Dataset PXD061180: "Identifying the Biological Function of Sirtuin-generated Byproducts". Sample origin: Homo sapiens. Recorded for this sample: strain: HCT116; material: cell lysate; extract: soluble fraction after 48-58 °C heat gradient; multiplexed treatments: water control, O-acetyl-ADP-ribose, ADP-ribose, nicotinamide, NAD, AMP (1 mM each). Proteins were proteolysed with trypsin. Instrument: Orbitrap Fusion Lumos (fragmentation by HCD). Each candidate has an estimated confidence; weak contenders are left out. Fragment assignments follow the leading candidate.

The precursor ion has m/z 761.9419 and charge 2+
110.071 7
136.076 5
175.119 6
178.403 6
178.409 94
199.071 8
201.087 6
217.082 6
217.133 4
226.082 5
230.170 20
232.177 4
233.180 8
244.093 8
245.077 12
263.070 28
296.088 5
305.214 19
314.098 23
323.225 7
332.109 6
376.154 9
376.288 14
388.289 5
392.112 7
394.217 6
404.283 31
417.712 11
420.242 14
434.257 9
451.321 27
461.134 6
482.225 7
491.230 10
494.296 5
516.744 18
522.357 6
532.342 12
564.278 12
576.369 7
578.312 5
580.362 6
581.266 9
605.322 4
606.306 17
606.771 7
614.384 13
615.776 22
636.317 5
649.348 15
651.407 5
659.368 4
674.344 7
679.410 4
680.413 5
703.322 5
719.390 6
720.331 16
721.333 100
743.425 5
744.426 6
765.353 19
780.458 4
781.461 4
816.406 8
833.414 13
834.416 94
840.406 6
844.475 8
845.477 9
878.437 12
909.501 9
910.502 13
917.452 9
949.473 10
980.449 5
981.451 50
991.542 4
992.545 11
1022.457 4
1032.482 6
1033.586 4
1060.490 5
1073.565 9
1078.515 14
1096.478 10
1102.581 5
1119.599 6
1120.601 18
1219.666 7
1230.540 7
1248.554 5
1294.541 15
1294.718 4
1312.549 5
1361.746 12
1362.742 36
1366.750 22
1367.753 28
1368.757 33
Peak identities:
451.321 y1
614.384 y2
743.425 y3
844.475 y4
991.542 y5
1119.599 y6
404.283 b1
532.342 b2
679.410 b3
780.458 b4
909.501 b5
1102.581 y6-NH3
376.288 a1
136.076 imm. Y
305.214 cleaved tag
845.477 y4 13C
Proposed peptides:
  [TMTpro]-VQFTEYK[TMTpro] 0.90
Chemical formula: C59[13C]14H113N11[15N]4O19
Bond coverage: 6 of 6
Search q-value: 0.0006
From protein: Tumor necrosis factor ligand superfamily member 4 (TNFSF4, P23510)
Protein positions: 64-70
Taxon: Homo sapiens
Observed mass: 1521.869 Da